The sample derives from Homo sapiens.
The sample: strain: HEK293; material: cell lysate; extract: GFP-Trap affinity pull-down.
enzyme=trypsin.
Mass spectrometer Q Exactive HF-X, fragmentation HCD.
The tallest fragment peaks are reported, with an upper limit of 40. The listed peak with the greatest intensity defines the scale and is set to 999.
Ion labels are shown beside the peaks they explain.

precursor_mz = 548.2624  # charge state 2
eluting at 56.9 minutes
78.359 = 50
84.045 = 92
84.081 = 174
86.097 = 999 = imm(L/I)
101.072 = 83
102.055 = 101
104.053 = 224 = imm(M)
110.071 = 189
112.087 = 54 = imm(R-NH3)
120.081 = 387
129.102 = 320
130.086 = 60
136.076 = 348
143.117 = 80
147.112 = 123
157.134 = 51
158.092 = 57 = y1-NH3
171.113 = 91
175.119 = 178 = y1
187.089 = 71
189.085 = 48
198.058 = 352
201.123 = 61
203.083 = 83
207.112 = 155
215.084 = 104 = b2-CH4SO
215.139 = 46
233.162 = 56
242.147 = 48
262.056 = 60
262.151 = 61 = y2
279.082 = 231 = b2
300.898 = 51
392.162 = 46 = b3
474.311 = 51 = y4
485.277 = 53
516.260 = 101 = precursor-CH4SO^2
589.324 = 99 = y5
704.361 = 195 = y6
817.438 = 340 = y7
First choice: MM[+15.9949]LDDIVSR
Conf.: leaning, 75%
Close rivals: M[+15.9949]MLDDIVSR - doubtful, 25%
From protein: Far upstream element-binding protein 2 (KHSRP, Q92945)
Location: 206-214